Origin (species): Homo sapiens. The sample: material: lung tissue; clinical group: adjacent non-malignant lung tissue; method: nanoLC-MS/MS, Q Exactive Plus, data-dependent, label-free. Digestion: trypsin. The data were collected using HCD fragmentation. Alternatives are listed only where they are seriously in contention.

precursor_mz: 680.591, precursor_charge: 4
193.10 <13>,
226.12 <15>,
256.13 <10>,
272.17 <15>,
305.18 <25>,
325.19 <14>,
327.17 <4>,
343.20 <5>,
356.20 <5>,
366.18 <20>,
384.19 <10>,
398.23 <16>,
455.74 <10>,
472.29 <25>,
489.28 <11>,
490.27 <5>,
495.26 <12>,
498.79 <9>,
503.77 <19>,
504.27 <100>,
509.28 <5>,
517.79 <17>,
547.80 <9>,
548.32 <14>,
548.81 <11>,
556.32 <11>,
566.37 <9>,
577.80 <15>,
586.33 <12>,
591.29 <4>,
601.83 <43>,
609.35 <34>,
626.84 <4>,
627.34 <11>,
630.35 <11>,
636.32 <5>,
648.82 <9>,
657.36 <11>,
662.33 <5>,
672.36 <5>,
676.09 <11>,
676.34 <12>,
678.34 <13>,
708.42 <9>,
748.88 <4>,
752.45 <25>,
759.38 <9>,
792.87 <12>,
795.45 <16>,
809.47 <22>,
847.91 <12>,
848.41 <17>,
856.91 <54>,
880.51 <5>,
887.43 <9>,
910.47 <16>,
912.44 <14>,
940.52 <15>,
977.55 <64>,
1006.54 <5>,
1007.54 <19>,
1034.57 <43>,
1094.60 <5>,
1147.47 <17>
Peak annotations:
ion	m/z
y2+	272.17
y4+	472.29
y5+	609.35
y5++	305.18
y6+	708.42
y7+	795.45
y7++	398.23
y8+	910.47
y8++	455.74
y9+	1007.54
y9++	504.27
y15++	848.41
b5+	566.37
b11++	626.84
b13++	748.88
b15++	856.91
y9-H2O++	495.26
b9-H2O+	1006.54
b9-H2O++	503.77
b15-H2O++	847.91
parent-H2O++++	676.09
parent-NH3++++	676.34
int. PQ	226.12
int. PQV	325.19
int. HVE	366.18
Proposed peptide: KPQVLPHSHVEEDTDPN(deam)SVHSIPR
P(correct): 90%
Modified residues: deamidation on N17; Bond coverage: 11 of 23; Neutral mass: 2718.335 Da